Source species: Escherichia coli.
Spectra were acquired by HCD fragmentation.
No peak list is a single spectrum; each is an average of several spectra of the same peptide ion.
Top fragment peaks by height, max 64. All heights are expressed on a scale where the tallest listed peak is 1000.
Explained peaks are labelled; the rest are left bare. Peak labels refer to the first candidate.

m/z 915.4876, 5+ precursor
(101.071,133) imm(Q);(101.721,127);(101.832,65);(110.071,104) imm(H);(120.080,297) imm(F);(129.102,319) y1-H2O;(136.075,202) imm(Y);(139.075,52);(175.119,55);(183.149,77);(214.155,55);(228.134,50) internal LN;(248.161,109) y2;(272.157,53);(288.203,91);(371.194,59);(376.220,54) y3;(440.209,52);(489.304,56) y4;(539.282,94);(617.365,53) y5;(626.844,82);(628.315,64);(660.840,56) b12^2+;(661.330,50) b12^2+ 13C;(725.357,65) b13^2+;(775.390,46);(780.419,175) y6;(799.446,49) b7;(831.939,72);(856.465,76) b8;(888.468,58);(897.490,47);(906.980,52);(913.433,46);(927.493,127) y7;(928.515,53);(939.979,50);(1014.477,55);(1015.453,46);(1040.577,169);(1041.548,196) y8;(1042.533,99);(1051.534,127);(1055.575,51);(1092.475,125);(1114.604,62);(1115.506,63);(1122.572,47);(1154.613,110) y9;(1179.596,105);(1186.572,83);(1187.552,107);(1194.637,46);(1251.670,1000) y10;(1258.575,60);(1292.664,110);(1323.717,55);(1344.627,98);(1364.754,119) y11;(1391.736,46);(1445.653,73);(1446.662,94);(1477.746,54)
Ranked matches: {"GERPFVLGPTHEEVITDLIRNELSSYKQLPLNFYQIQTK": "90%"}
Bond coverage: 14 of 38
Taxon: Escherichia coli
Stretches of unproven order: G1-L7, P9-E12, V14-Q28, T38-K39